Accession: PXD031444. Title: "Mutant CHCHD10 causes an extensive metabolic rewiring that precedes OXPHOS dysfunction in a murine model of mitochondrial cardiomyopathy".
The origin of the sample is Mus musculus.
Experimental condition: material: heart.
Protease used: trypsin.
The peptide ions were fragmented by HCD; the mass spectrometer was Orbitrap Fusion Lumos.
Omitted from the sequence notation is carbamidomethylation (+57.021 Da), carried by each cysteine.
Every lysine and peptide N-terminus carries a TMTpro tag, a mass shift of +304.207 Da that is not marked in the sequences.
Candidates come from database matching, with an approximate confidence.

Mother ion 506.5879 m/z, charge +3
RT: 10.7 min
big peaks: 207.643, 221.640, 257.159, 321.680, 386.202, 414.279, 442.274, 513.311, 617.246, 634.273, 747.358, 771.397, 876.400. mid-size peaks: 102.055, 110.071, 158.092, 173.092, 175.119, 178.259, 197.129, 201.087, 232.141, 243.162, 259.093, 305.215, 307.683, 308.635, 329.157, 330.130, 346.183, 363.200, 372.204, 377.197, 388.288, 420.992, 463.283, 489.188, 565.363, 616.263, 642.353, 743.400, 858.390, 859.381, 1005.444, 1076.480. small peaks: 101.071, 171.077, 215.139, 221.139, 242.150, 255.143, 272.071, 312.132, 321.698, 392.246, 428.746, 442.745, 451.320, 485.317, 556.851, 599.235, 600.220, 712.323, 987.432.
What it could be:
#1 HAEEIQCNGR (99%)
Precursor error: +2.7 ppm
Protein match: Cysteine and glycine-rich protein 3 (Csrp3, P50462)
Organism: Mus musculus
Precursor neutral mass: 1516.742 Da
Cleavage: one end was not made by the enzyme
Order not fixed by the main ion series: Q6-C7
Peak labels: 221.640 [b1 2+]; 442.274 [b1]; 386.202 [b4 2+]; 321.680 [b3 2+]; 634.273 [y5]; 257.159 [b2 2+]; 747.358 [y6]; 617.246 [y5-NH3]; 876.400 [y7]; 771.397 [b4]; 414.279 [a1]; 513.311 [b2]; 305.215 [tag ion]; 642.353 [b3]; 1005.444 [y8]; 110.071 [immonium H]; 346.183 [y3]; 201.087 [int. AE]; 1076.480 [y9]; 102.055 [immonium E]; 175.119 [y1]; 858.390 [y7-H2O]; 158.092 [y1-NH3]; 232.141 [y2]; 489.188 [y4-NH3]; 329.157 [y3-NH3]; 173.092 [int. AE-CO]; 859.381 [y7-NH3]; 377.197 [b4-H2O 2+]; 330.130 [int. AEE]; 259.093 [int. EE]; 743.400 [a4]; 987.432 [y8-H2O]; 442.745 [b5 2+]; 101.071 [immonium Q]; 242.150 [int. IQ]; 485.317 [a2]